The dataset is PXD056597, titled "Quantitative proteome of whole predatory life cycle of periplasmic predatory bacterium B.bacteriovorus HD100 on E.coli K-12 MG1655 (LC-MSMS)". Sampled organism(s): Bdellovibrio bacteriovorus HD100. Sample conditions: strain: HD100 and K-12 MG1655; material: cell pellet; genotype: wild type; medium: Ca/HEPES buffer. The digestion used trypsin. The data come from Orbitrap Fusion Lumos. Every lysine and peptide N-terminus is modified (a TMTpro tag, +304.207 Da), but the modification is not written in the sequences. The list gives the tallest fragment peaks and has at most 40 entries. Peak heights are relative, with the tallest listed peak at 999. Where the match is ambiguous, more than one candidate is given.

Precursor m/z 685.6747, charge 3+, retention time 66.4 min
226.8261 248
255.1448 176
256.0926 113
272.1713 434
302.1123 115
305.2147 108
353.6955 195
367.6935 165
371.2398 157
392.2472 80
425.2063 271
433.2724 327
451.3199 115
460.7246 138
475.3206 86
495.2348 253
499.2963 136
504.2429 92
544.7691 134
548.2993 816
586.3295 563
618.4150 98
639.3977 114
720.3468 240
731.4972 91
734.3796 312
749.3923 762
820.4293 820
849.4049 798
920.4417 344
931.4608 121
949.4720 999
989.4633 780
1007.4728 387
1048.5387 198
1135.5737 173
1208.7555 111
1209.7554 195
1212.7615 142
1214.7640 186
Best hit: QDWDASVEAYSQVPR
Chance of being right: 99%
Modifications: only the fixed ones
Theoretical neutral mass: 2054.0030 Da
Error: -0.3 ppm
Source protein: Tetratricopeptide repeat protein (Bd0831, Q6MPL8)
Protein positions: 249-263
Neutral mass: 2054.002 Da
Assignments:
y2-NH3 255.14
y2 272.17
internal DW 302.11
intact tag 305.21
y3 371.24
b1 433.27
y4 499.30
b2 548.30
y5 586.33
b3 734.38
y6 749.39
y7 820.43
b4 849.40
b5 920.44
y8-H2O 931.46
y8 949.47
b6-H2O 989.46
b6 1007.47
y9 1048.54
y10 1135.57